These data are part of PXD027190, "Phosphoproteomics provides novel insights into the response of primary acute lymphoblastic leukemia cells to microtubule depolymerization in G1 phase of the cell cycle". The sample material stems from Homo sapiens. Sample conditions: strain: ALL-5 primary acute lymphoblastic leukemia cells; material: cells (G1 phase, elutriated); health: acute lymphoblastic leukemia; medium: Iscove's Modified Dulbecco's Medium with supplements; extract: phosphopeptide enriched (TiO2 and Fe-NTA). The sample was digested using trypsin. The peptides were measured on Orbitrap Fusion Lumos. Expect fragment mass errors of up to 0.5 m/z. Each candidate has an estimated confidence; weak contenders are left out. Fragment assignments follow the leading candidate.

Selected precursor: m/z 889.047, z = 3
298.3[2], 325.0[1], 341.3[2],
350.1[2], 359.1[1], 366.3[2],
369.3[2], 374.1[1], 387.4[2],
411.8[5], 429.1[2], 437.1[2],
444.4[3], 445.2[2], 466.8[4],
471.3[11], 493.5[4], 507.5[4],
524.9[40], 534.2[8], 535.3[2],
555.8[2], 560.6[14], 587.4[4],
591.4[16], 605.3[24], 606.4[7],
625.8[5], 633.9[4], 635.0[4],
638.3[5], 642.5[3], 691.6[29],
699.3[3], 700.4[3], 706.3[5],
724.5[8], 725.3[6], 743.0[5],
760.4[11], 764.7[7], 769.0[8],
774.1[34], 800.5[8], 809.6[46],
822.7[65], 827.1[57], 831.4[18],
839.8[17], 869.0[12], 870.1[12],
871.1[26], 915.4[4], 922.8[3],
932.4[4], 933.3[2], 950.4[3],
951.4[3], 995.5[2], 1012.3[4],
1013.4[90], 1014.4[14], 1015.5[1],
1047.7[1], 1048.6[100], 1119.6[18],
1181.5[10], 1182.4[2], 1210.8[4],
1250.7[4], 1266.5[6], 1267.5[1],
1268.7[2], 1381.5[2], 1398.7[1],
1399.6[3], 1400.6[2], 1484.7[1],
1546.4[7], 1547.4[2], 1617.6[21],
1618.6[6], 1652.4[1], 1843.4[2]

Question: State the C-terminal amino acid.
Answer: Arginine [R].

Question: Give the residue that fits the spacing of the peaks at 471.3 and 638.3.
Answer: That is a gap of 167.0, so it matches serine (S) with phosphorylation (residue mass 167.0).

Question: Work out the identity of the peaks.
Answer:
- y5, 471.3
- y6 +S[Phospho], 638.3
- y8 +PS, 822.7
- y8 2+, 411.8
- y10 +PE, 1048.6
- y10 2+, 524.9
- y11 +A, 1119.6
- y11 2+, 560.6
- y12 +F, 1266.5
- y12 2+, 633.9
- y13 2+ +M, 699.3
- y14 +S, 1484.7
- y14 2+, 743.0
- y16 2+ +PA, 827.1
- b7, 1013.4
- b9 +PA, 1181.5
- b9 2+, 591.4
- b10 +S, 1268.7
- b11 +M, 1399.6
- b11 2+, 700.4
- b12 2+ +F, 774.1
- b13 +A, 1617.6
- b13 2+, 809.6
- b15 2+ +PE, 922.8
- b21 2+, 1210.8
- y8-H3PO4, 724.5
- y10-H3PO4, 950.4
- b7-H3PO4, 915.4
- b7-H2O, 995.5
- b10-H2O, 1250.7
- b11-H2O 2+, 691.6
- b13-H3PO4 2+, 760.4
- b13-H2O 2+, 800.5
- b7 isotope, 1014.4
- b9 isotope, 1182.4
- y12 isotope, 1267.5
- b11 isotope, 1400.6
- b13 isotope, 1618.6

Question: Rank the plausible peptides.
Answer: [TMT6plex]-SAM[Oxidation]DS[Phospho]PVPASMFAPEPSS[Phospho]PGAAR - 0.95

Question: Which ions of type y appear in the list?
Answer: y5, y6, y8, y10, y11, y12, y13, y14 and y16.

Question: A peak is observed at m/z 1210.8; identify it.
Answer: m/z 1210.8: b21 2+, the first 21 residues (SAMDSPVPASMFAPEPSSPGA), charge 2+.